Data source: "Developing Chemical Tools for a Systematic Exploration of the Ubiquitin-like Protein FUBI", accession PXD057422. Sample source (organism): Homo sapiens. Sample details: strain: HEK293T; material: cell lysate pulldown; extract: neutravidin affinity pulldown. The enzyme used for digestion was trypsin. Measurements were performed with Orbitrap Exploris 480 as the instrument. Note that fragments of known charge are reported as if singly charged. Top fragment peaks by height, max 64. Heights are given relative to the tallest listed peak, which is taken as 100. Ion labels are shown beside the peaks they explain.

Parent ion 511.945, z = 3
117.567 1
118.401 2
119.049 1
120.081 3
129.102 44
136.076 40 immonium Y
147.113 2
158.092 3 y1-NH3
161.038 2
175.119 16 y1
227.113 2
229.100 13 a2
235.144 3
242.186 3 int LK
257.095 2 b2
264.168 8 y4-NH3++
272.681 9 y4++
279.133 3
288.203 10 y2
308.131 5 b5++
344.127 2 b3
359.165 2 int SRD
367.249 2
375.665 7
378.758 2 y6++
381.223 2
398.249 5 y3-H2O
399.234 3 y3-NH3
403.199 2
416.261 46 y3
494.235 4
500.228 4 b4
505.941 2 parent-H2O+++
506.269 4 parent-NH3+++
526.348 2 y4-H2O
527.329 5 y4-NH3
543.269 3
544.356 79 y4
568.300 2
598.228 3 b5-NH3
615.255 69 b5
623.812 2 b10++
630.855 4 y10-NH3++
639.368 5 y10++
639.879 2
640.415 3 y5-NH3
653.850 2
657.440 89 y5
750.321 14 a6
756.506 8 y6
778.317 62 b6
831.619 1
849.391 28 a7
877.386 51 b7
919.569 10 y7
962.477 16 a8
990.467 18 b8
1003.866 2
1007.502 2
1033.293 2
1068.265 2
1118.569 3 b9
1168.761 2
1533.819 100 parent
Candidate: C(pyrocam)ISRDYVLKQIR (confidence 75%); else something unlisted (confidence 25%)
Measured neutral mass: 1532.813 Da